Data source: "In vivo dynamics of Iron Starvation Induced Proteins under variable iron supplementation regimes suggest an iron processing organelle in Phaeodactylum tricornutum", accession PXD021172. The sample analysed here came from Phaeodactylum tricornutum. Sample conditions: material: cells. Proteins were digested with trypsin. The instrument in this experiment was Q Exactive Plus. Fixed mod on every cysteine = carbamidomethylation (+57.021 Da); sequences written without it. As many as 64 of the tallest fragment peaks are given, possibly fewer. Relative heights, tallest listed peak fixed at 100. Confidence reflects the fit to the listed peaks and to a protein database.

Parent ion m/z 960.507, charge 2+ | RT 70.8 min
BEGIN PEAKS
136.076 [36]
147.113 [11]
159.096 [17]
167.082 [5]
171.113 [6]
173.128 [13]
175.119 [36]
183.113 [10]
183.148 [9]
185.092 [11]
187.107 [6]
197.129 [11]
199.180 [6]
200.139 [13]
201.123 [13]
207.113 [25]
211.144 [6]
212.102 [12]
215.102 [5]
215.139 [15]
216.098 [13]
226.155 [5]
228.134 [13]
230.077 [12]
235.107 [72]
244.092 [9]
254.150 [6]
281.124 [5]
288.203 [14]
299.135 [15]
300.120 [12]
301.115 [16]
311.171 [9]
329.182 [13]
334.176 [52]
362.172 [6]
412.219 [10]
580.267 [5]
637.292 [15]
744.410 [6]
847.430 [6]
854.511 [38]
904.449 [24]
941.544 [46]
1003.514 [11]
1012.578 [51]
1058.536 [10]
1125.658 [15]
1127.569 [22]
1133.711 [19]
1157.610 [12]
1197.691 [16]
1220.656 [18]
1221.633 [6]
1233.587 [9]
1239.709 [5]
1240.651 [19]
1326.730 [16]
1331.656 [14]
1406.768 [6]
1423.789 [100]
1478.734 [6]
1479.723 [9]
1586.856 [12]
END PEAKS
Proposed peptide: SFVYPSNLASPLNIELR
Assignment confidence: fairly high
PTMs: none | Chemical formula: C88H138N22O26 | Monoisotopic mass: 1919.0153 Da | Cleavages seen: 11 of 16 | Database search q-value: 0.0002 | Observed mass: 1918.999 Da | Stretches of unproven order: S1-F2, P11-E15
Assigned peaks:
136.076	imm Y
167.082	int(PS-H2O)
175.119	y1
183.148	int(PL-CO)
185.092	int(PS)
200.139	int(NL-CO)
207.113	a2
211.144	int(PL)
228.134	int(NL)
235.107	b2
281.124	int(PSN-H2O)
288.203	y2
299.135	int(PSN)
334.176	b3
412.219	int(PSNL)
854.511	y7
941.544	y8
1012.578	y9
1125.658	y10
1239.709	y11
1326.730	y12
1406.768	y13-NH3
1423.789	y13
1586.856	y14